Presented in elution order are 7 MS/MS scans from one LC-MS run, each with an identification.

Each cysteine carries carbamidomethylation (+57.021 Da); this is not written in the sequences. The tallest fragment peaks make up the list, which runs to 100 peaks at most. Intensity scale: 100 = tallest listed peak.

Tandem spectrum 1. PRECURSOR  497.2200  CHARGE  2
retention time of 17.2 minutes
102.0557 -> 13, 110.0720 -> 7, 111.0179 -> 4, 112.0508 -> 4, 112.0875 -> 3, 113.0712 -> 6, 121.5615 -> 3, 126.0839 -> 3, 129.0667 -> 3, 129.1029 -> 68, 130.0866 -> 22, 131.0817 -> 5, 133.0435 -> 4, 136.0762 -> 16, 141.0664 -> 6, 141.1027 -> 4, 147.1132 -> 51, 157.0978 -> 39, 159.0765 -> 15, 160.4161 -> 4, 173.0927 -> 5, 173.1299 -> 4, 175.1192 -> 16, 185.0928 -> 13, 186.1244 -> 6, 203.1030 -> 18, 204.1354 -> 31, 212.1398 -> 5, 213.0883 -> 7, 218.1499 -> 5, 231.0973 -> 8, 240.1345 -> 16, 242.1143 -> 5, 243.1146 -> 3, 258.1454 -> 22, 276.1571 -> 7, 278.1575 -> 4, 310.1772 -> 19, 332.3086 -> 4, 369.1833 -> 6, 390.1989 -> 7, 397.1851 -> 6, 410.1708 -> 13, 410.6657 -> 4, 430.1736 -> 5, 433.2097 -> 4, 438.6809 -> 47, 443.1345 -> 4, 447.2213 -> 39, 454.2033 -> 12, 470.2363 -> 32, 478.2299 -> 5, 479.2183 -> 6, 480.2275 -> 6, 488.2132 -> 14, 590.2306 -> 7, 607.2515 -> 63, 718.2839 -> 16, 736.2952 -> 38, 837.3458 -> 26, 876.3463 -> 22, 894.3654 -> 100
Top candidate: VGTECGNQ(deam)K (0.90); VGTECGN(deam)QK (0.10)
Precursor mass error: +2.1 ppm
Source protein: Filamin-A (FLNA, P21333)
Position in protein: 570-578
Neutral mass: 992.425 Da
Ion assignments (top candidate):
147.11 y1
276.16 y2
390.20 y3
447.22 y4
607.25 y5
736.30 y6
837.35 y7
894.37 y8
157.10 b2
258.15 b3
718.28 b7
130.09 y1-NH3
590.23 y5-NH3
410.17 y7-H2O²⁺
410.67 y7-NH3²⁺
876.35 y8-H2O
438.68 y8-H2O²⁺
240.13 b3-H2O
129.10 a2
488.21 p-H2O²⁺
131.08 internal-GT-CO
141.07 internal-GT-H2O
159.08 internal-GT
203.10 internal-TE-CO
213.09 internal-TE-H2O
231.10 internal-TE
102.06 imm. E
133.04 imm. C(cam)

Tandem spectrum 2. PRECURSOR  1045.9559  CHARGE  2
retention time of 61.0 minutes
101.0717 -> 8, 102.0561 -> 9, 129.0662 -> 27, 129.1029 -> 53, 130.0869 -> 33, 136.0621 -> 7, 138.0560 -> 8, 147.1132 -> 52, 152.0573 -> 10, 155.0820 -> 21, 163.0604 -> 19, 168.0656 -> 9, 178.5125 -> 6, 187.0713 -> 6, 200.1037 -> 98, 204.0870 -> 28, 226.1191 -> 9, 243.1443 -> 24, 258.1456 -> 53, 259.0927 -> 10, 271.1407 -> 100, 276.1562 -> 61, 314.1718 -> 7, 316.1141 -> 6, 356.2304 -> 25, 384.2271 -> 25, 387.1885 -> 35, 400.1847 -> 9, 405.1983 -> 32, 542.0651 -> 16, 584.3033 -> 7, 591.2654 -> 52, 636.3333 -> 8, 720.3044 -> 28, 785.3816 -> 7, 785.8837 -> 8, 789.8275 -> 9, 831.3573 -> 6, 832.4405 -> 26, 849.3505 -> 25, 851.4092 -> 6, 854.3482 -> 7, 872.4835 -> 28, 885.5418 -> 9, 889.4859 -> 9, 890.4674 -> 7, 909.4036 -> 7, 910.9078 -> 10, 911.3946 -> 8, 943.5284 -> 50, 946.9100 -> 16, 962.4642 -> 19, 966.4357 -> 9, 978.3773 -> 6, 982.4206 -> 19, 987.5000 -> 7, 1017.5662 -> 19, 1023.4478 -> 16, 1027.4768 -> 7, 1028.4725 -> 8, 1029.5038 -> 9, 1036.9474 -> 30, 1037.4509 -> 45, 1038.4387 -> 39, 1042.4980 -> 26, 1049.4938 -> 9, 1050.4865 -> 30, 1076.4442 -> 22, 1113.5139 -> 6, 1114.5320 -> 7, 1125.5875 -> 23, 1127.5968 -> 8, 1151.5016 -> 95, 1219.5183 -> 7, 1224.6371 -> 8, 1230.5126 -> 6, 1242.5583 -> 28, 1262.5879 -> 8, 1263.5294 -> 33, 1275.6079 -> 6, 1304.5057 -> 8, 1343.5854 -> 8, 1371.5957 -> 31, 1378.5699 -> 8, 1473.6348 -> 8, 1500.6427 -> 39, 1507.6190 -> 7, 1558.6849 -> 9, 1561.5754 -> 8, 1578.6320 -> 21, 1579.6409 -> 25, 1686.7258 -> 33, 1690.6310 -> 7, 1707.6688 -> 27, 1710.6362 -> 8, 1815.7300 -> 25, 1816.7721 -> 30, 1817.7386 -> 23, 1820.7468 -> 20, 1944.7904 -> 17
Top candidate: GAAAIEAEDREEEEGEEEK (0.99)
Precursor mass error: +2.3 ppm
Source protein: Piezo-type mechanosensitive ion channel component 1 (PIEZO1, Q92508)
Position in protein: 1885-1903
Neutral mass: 2089.897 Da
Ion assignments:
147.11 y1
276.16 y2
405.20 y3
591.27 y5
720.30 y6
849.35 y7
978.38 y8
1263.53 y10
1378.57 y11
1507.62 y12
1578.63 y13
789.83 y13²⁺
1707.67 y14
854.35 y14²⁺
1820.75 y15
129.07 b2
200.10 b3
271.14 b4
384.23 b5
584.30 b7
1113.51 b11
1242.56 b12
1371.60 b13
1500.64 b14
1686.73 b16
1815.73 b17
1944.79 b18
129.10 y1-H2O
130.09 y1-NH3
258.15 y2-H2O
387.19 y3-H2O
1690.63 y14-NH3
101.07 a2
243.14 a4
356.23 a5
1036.95 p-H2O²⁺
1037.45 p-NH3²⁺
187.07 internal-EG
259.09 internal-EE
314.17 internal-AIE
316.11 internal-AED
102.06 imm. E
1579.64 y13 iso1

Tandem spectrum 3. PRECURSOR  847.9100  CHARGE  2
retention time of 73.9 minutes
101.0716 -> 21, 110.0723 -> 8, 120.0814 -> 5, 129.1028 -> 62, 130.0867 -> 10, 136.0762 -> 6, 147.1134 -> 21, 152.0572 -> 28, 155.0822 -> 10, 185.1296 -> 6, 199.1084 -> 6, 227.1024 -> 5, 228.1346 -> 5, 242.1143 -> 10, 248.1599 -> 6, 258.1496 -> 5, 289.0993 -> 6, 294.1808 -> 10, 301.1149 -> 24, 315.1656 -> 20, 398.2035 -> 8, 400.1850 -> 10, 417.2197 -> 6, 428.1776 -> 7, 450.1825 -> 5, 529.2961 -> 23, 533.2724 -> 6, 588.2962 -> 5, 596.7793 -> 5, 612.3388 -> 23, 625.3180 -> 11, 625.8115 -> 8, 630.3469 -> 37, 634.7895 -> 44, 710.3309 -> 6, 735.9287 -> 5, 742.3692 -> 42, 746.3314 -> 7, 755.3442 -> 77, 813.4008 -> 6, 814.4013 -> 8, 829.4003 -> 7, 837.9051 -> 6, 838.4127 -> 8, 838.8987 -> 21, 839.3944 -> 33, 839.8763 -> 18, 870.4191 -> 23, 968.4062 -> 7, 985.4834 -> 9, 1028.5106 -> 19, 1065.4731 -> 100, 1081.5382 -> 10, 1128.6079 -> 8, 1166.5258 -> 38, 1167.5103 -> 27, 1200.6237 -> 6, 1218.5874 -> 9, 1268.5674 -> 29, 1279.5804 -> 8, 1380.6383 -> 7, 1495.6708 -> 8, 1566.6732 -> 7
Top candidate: KADTLTPEECQQFK (0.99)
Precursor mass error: +4.3 ppm
Source protein: Septin-7 (SEPTIN7, Q16181)
Position in protein: 195-208
Neutral mass: 1693.805 Da
Ion assignments:
147.11 y1
294.18 y2
710.33 y5
968.41 y7
1065.47 y8
1166.53 y9
1279.58 y10
1380.64 y11
1495.67 y12
315.17 b3
529.30 b5
630.35 b6
985.48 b9
129.10 y1-H2O
130.09 y1-NH3
533.27 y4-NH3
398.20 b4-H2O
612.34 b6-H2O
838.90 p-H2O²⁺
839.39 p-NH3²⁺
101.07 imm. Q
120.08 imm. F

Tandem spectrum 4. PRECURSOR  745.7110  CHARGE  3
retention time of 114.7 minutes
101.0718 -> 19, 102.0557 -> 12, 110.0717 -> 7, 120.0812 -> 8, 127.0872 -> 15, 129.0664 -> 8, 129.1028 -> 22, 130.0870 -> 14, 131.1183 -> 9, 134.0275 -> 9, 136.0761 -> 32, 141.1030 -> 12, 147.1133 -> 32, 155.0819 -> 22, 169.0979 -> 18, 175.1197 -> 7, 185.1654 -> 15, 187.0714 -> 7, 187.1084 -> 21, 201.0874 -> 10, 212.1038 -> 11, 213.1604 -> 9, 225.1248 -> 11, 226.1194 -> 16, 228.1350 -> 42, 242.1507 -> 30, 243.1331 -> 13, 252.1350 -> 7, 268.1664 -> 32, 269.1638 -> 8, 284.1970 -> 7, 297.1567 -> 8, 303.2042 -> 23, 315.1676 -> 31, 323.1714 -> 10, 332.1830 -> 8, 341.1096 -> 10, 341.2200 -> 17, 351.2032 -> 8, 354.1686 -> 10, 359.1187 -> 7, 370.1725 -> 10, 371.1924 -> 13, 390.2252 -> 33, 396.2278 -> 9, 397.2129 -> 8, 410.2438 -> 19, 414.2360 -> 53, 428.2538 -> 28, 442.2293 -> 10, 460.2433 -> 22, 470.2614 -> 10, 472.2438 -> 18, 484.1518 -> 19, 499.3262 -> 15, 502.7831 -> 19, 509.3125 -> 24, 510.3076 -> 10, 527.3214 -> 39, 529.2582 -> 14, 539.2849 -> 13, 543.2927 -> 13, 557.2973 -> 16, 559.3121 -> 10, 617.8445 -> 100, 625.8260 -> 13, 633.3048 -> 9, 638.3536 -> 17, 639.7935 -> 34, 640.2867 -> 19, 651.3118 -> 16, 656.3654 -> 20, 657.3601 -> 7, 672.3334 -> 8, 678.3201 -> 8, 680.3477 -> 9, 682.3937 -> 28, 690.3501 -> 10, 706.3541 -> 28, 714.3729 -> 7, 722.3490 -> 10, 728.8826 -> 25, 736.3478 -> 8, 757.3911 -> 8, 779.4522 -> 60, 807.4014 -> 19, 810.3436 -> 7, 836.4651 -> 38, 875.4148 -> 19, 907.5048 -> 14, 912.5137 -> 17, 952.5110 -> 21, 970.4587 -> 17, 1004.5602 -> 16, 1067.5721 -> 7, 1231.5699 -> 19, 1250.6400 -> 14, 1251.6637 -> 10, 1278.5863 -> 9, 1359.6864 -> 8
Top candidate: GEGGPPGVAGPPGGSGPAGPPGPQGVK (0.90)
Precursor mass error: +1.4 ppm
Source protein: Collagen alpha-1(III) chain (COL3A1, P02461)
Position in protein: 834-860
Neutral mass: 2234.111 Da
Ion assignments:
147.11 y1
303.20 y3
682.39 y7
779.45 y8
390.23 y8²⁺
836.47 y9
907.50 y10
1004.56 y11
502.78 y11²⁺
1359.69 y16
680.35 y16²⁺
728.88 y17²⁺
757.39 y18²⁺
187.07 b2
651.31 b8
722.35 b9
1231.57 b16
129.10 y1-H2O
130.09 y1-NH3
414.24 y4-NH3
633.30 b8-H2O
212.10 internal-GGP
226.12 internal-AGP
228.14 internal-GVA
252.14 internal-GPP
323.17 internal-AGPP
351.20 internal-PPGV
101.07 imm. Q
102.06 imm. E

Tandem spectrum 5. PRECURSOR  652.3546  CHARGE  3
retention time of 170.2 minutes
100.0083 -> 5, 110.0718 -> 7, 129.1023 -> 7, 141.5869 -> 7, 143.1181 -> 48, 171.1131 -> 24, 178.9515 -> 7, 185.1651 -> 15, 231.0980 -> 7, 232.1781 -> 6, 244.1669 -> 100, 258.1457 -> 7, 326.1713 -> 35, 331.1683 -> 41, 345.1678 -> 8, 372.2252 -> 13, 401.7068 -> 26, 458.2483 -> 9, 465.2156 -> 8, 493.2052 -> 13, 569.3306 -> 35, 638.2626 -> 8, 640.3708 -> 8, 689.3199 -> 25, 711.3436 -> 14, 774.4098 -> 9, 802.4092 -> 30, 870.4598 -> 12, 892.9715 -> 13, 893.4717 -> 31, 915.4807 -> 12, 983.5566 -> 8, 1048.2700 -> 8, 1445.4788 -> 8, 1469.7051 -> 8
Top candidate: VAPDEHPILLTEAPLN(deam)PK (0.90)
Precursor mass error: +0.4 ppm
Source protein: Beta-actin-like protein 2 (ACTBL2, Q562R1)
Position in protein: 97-114
Neutral mass: 1954.042 Da
Ion assignments:
244.17 y2
569.33 y5
640.37 y6
870.46 y8
983.56 y9
892.97 y16²⁺
171.11 b2
129.10 y1-H2O
143.12 a2
231.10 internal-TE
326.17 internal-PLN(deam)
110.07 imm. H

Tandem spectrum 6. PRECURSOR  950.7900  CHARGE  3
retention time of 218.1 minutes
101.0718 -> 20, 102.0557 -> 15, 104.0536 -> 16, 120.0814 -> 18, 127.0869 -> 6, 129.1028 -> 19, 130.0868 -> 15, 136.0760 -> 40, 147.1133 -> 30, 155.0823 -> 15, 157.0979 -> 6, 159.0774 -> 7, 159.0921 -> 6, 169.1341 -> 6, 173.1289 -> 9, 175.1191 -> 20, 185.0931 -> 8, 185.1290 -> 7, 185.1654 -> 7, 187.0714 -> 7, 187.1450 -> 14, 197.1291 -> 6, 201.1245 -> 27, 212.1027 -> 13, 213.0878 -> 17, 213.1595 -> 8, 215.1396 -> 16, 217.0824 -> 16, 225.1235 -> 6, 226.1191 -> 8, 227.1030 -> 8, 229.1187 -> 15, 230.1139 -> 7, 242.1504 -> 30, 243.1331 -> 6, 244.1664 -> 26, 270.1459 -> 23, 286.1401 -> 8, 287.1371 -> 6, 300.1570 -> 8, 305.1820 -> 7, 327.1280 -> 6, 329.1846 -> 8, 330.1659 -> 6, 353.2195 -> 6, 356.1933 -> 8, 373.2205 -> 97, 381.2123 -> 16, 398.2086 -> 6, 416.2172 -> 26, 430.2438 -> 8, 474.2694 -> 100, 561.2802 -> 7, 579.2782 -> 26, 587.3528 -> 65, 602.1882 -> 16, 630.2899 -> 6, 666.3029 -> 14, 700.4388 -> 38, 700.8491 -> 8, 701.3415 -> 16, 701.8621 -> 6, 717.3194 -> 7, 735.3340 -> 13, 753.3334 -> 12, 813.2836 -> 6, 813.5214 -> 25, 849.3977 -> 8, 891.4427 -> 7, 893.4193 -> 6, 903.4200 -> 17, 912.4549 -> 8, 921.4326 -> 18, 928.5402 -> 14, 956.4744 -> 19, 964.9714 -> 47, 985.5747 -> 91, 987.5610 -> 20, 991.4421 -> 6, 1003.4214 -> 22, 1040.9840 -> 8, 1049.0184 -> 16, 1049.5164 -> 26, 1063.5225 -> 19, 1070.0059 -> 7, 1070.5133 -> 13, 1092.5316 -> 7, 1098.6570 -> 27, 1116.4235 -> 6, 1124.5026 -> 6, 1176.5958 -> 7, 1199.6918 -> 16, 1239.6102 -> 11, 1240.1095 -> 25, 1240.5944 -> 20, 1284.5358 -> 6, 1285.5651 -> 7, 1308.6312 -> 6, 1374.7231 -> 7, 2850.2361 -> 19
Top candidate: SSLQYSSPAPDGCGDQTLGDLLLTPTR isolated at M+1 (0.90)
Source protein: Trifunctional purine biosynthetic protein adenosine-3 (GART, P22102)
Position in protein: 634-660
Neutral mass: 2849.348 Da (M+1 peak)
Ion assignments:
175.12 y1
373.22 y3
474.27 y4
587.35 y5
700.44 y6
813.52 y7
928.54 y8
985.57 y9
1098.66 y10
1199.69 y11
964.97 y18²⁺
1049.02 y20²⁺
1092.53 y21²⁺
416.22 b4
579.28 b5
666.30 b6
753.33 b7
921.43 b9
356.19 y3-NH3
956.47 y18-NH3²⁺
270.15 b3-H2O
398.21 b4-H2O
735.33 b7-H2O
903.42 b9-H2O
157.10 internal-SP-CO
173.13 internal-SL-CO
185.09 internal-SP
187.15 internal-TL-CO
197.13 internal-TL-H2O
201.12 internal-SL
212.10 internal-QT-H2O
213.09 internal-PD
215.14 internal-TL
229.12 internal-DL
230.11 internal-QT
242.15 internal-LQ
286.14 internal-LGD
300.16 internal-TPT
329.18 internal-SLQ
602.19 internal-PDGCGD
101.07 imm. Q
136.08 imm. Y
1049.52 y20²⁺ iso1

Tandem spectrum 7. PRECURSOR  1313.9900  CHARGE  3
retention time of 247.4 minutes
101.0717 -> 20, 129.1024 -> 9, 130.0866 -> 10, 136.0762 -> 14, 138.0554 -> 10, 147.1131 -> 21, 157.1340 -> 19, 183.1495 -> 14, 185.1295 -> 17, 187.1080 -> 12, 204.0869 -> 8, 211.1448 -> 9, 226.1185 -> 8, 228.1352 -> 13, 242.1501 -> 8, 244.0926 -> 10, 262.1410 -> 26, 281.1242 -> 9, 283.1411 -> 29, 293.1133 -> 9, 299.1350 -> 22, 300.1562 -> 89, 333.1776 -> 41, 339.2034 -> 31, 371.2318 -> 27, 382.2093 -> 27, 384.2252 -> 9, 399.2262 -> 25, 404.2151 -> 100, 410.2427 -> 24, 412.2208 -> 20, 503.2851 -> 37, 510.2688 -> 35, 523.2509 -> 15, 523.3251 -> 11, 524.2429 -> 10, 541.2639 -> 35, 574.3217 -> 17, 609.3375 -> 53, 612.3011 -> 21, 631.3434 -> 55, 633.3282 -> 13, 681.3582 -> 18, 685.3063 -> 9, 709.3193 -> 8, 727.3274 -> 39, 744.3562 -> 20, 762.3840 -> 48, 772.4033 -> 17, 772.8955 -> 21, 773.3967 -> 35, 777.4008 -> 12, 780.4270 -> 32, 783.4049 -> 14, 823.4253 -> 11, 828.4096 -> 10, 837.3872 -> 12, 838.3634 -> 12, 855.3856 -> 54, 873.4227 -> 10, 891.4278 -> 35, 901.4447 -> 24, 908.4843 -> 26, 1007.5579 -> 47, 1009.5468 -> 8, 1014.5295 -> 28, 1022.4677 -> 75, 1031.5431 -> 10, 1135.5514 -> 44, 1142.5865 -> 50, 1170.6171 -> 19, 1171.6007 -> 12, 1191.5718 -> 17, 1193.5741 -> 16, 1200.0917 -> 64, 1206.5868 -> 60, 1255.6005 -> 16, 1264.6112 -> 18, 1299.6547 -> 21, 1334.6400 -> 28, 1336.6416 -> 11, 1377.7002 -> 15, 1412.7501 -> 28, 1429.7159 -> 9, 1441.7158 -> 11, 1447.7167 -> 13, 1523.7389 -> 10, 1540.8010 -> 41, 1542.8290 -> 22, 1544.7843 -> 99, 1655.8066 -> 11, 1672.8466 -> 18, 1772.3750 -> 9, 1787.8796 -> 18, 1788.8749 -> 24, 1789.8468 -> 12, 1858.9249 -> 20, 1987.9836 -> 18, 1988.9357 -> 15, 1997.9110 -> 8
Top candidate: AIDVPGQVQVYELQPSNLEADQPLQAIMEMGAVAADK isolated at M+1 (0.90)
Source protein: BAG family molecular chaperone regulator 3 (BAG3, O95817)
Position in protein: 498-534
Neutral mass: 3938.948 Da (M+1 peak)
Ion assignments:
147.11 y1
262.14 y2
333.18 y3
404.22 y4
503.29 y5
574.32 y6
631.34 y7
762.38 y8
891.43 y9
1022.47 y10
1135.55 y11
1206.59 y12
1334.64 y13
1447.72 y14
1544.78 y15
772.90 y15²⁺
1672.85 y16
1787.88 y17
1858.92 y18
1200.09 y23²⁺
185.13 b2
300.16 b3
399.23 b4
681.36 b7
780.43 b8
908.48 b9
1007.56 b10
1170.62 b11
1299.65 b12
1412.75 b13
1540.80 b14
129.10 y1-H2O
130.09 y1-NH3
873.42 y9-H2O
1429.72 y14-H2O
1655.81 y16-NH3
828.41 y16-NH3²⁺
1191.57 y23-NH3²⁺
1255.60 y24-NH3²⁺
157.13 a2
371.23 a4
183.15 internal-PL-CO
211.14 internal-PL
226.12 internal-QP
228.14 internal-QV
242.15 internal-LQ
244.09 internal-DQ
281.12 internal-PSN-H2O
283.14 internal-PGQ
293.11 internal-YE
299.14 internal-PSN
339.20 internal-LQP
382.21 internal-VPGQ
410.24 internal-PLQA
412.22 internal-PSNL
510.27 internal-PGQVQ
523.33 internal-PLQAI
541.26 internal-PSNLE
609.34 internal-PGQVQV
612.30 internal-PSNLEA
101.07 imm. Q
136.08 imm. Y
773.40 y15²⁺ iso1
1788.87 y17 iso1

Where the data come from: This one is from Homo sapiens. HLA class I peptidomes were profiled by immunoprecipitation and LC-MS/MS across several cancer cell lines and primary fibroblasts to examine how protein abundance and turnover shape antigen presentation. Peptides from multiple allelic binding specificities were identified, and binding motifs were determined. Conditions of this sample: material: cells; extract: HLA class I bound peptides (immunoprecipitation); fraction: SCX fraction 1. The spectra were recorded with HCD fragmentation.